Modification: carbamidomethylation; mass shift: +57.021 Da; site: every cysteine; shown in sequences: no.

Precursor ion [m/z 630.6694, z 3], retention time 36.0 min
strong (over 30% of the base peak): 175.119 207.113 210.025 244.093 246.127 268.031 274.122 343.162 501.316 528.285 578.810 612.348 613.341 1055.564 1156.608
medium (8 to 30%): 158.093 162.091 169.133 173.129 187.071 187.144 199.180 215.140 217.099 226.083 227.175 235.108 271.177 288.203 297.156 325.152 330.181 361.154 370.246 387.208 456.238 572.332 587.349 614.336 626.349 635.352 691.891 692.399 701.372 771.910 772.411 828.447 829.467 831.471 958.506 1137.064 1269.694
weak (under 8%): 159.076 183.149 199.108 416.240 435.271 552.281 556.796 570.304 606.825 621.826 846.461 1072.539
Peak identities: 175.119 -> y1, 288.203 -> y2, 435.271 -> y3, 572.332 -> y4, 701.372 -> y5, 829.467 -> y6, 958.506 -> y7, 1055.564 -> y8, 528.285 -> y8++, 1156.608 -> y9, 578.810 -> y9++, 1269.694 -> y10, 635.352 -> y10++, 691.891 -> y11++, 771.910 -> y12++, 828.447 -> y13++, 235.108 -> b2, 158.093 -> y1-NH3, 271.177 -> y2-NH3, 626.349 -> y10-H2O++, 217.099 -> b2-H2O, 330.181 -> b3-H2O, 207.113 -> a2, 187.144 -> internal-LT-CO, 199.108 -> internal-TP, 199.180 -> internal-IL-CO, 215.140 -> internal-LT, 227.175 -> internal-IL, 246.127 -> internal-LC-CO, 274.122 -> internal-LC, 361.154 -> internal-SLC, 387.208 -> internal-LCI, 692.399 -> y11++ isotope, 772.411 -> y12++ isotope
Peptide matches:
* FSLCILTPEKEHFIR, probability 99%
Modified residues: only the fixed ones
Intensity explained: 61%
Cleavages seen: 13 of 14
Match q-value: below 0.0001
Protein: Myosin phosphatase Rho-interacting protein (MPRIP, Q6WCQ1)
Protein positions: 117-131
Taxon: Homo sapiens
Order taken from the database: F1-S2

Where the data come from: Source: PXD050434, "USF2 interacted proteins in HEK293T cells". Sample species: Homo sapiens. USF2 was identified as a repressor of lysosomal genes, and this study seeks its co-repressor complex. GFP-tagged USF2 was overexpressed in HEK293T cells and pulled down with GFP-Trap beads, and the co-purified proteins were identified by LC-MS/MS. Sample details: strain: HEK293T; material: cells; genotype: overexpression of GFP-USF2; treatment: GFP-Trap pull-down (bait GFP-USF2); extract: GFP-Trap eluate. Proteolytic enzyme: trypsin. Setup: Orbitrap Exploris 240, HCD.